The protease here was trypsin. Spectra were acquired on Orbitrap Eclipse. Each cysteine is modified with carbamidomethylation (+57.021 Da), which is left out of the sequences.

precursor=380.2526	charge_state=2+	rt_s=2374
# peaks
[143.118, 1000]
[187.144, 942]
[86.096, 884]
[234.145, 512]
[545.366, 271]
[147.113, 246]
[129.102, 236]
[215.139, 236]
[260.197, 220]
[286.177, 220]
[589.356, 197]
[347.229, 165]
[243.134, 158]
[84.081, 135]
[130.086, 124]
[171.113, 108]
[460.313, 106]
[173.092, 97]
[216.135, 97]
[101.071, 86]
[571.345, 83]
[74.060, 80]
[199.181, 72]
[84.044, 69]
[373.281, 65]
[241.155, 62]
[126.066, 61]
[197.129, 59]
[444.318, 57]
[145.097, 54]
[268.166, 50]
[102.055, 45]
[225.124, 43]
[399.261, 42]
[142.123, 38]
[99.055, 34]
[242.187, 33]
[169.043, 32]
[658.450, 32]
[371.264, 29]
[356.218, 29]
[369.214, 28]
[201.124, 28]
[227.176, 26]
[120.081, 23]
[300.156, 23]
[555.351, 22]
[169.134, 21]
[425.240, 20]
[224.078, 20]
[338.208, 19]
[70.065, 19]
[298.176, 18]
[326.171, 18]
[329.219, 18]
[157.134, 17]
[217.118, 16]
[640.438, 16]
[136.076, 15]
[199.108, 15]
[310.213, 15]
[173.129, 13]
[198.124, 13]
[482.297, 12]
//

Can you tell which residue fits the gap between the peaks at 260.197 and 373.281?
For a gap of 113.084, the match is leucine or isoleucine (L/I), with residue mass 113.084.

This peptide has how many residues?
Peptide length = 7 residues.

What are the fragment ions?
y1 +K at 147.113; y2 +I at 260.197; y3 +I at 373.281; y4 +A at 444.318; y5 +T at 545.366; y6 +L at 658.450; b2 +TL at 215.139; y1-H2O at 129.102; y1-NH3 at 130.086; y2-H2O at 242.187; y6-H2O at 640.438; b2-H2O at 197.129; b3-H2O at 298.176; b4-H2O at 369.214; b5-H2O at 482.297; a1 at 74.060; a2 at 187.144; TA-CO internal at 145.097; TA internal at 173.092; II-CO internal at 199.181; II internal at 227.176; LTA-H2O internal at 268.166; LTA internal at 286.177; LTAI internal at 399.261; Imm-K-NH3 at 84.081; Imm-L/I at 86.096

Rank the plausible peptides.
  TLTAIIK (strong, 95%)

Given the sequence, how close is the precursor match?
The m/z calculates to 380.2524, so the error is +0.6 ppm.